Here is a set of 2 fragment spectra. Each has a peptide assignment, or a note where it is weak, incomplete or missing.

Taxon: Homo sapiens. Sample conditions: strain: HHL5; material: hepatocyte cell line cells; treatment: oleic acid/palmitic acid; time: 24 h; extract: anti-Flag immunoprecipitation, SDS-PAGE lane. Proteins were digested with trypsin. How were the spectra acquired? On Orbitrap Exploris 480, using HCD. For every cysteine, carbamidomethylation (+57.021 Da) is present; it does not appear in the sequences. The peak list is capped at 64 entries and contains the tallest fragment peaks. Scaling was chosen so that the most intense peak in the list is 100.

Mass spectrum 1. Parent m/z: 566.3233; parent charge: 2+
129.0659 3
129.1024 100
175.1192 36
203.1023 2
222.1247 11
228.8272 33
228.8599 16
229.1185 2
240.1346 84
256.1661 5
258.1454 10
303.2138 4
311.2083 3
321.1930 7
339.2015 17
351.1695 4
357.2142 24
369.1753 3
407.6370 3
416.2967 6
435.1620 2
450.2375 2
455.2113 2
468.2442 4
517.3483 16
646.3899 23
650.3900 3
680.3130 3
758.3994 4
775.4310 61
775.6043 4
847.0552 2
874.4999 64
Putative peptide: EKVEETLKR
Reliability: firm
Other candidates: none
Mods: none
Chemical formula: C48H86N14O17
Peak labels:
y1 175.1192
internal VE 229.1185
b2-H2O 240.1346
b2 258.1454
y2 303.2138
b3-H2O 339.2015
b3 357.2142
y3 416.2967
b4-H2O 468.2442
y4 517.3483
y5 646.3899
y6-NH3 758.3994
y6 775.4310
y7 874.4999

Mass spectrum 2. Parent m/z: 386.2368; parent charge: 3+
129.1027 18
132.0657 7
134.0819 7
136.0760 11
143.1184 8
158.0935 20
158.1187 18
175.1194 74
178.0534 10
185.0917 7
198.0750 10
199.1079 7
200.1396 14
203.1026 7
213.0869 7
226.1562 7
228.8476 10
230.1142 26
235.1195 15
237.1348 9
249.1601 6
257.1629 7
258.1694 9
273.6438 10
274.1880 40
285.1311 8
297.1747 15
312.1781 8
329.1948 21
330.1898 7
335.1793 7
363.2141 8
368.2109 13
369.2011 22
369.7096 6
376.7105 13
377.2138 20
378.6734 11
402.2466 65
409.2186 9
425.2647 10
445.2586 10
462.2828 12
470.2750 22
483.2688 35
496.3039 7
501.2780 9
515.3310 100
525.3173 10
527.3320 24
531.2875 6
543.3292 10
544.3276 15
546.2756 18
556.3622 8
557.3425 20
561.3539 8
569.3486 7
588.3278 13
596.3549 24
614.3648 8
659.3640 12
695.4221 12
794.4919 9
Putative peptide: unassigned